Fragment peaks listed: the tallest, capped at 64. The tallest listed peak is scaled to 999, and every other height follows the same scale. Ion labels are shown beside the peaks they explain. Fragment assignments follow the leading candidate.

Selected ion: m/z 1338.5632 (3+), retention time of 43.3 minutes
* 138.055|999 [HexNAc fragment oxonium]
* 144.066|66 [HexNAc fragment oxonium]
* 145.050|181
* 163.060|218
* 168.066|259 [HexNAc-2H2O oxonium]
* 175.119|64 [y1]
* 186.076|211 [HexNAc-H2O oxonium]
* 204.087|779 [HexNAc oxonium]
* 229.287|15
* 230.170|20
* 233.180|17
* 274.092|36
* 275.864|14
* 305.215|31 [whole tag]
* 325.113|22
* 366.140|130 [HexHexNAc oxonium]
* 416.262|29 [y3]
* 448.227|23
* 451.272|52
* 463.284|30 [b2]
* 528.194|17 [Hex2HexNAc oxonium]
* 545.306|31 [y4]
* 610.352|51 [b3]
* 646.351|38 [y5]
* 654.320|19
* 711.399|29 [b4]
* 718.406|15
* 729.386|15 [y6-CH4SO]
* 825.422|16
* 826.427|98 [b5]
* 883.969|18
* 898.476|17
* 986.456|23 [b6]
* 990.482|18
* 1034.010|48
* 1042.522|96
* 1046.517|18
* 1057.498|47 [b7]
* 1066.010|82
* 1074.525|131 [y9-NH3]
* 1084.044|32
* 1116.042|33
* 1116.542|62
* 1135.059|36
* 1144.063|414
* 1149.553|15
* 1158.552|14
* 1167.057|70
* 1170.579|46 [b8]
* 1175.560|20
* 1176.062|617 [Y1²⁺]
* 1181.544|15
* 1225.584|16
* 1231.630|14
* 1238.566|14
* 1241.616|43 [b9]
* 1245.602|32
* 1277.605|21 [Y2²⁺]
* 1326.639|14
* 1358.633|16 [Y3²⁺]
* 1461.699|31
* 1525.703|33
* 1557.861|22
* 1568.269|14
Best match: [TMTpro]-GTFTDC[Carbamidomethyl]ALAN[Glycan:HexNAc2Hex9]M[Oxidation]TEQIR selected as M+1 (strong, 90%)
Modified residues: a TMTpro tag on the N-terminus, carbamidomethylation on C6, an N-glycan of composition HexNAc2Hex9 on N10 and oxidation on M11
Calculated mass: 4011.6653 Da
Explained intensity: 67%
Observed mass: 4012.668 Da (M+1 peak)

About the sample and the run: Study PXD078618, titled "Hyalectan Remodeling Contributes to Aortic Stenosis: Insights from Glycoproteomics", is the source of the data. The sample was sourced from Homo sapiens. Experimental condition: material: aortic valve leaflet; extract: guanidine HCl extract, glycopeptide enriched (HILIC-Z); multiplexed groups: control valve, noncalcified and calcified regions of diseased valve, pooled reference. Cleaved with trypsin. Which instrument and fragmentation? Orbitrap Ascend and HCD.